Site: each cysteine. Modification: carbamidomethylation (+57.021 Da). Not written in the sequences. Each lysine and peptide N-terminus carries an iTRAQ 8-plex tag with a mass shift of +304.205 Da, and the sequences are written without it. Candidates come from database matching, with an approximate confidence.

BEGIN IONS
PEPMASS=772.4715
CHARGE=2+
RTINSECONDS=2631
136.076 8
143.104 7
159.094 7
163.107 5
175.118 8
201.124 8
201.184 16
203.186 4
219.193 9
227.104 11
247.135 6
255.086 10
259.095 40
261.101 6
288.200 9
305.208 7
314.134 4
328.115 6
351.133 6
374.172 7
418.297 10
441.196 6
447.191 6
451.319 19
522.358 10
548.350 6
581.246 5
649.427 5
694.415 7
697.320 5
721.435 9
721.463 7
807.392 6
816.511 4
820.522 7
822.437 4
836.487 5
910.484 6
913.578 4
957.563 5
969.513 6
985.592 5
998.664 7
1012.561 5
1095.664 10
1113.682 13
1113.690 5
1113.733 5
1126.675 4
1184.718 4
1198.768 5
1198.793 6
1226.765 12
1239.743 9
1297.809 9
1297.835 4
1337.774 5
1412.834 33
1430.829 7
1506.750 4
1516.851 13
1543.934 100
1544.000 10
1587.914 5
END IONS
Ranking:
1. LLREPISIADI [50%]
2. ILREPISIADI [50%]
Leucine and isoleucine cannot be told apart here.
Peaks accounted for (top candidate): 1543.934 prec+ | 1412.834 b10+ | 1226.765 b8+ | 1095.664 b7-H2O+ | 418.297 b1+ | 1297.809 b9+ | 548.350 b7-H2O++ | 1113.690 b7+ | 816.511 b4+ | 913.578 b5+

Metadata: The sample was obtained from Arachis hypogaea. Sample conditions: run type: fraction series; material: shell; extract: high-pH reversed-phase peptide fraction; itraq channels: mixed treatment conditions. The sample was digested using trypsin. Acquisition was done on TripleTOF 5600.